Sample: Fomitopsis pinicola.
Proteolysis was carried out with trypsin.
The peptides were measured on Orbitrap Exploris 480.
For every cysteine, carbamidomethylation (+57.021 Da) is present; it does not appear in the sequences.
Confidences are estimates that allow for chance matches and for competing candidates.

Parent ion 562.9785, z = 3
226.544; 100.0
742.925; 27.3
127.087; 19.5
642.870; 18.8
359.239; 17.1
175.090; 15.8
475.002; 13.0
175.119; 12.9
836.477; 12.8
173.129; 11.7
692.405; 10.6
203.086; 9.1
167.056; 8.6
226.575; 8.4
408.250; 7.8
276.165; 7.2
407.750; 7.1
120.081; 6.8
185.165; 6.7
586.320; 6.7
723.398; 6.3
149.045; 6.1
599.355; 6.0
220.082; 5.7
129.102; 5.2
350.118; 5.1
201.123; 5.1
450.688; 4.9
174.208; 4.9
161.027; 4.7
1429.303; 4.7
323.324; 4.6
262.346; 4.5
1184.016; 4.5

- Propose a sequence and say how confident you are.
  - AMTVIELDRIADAIR, probability 0.99

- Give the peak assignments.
  175.090 a2
175.119 y1
203.086 b2
359.239 y3
407.750 y7^2
586.320 y10^2
642.870 y11^2
692.405 y12^2
742.925 y13^2

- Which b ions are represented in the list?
  b2.

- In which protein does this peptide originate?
  DUF1688-domain-containing protein (FOMPIDRAFT_1121350, S8FHM0, Fomitopsis schrenkii), residues 375 to 389.

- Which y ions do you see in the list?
  y1, y3, y7, y10, y11, y12 and y13.

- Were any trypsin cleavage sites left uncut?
  No cut occurred after R9, so the count is 1.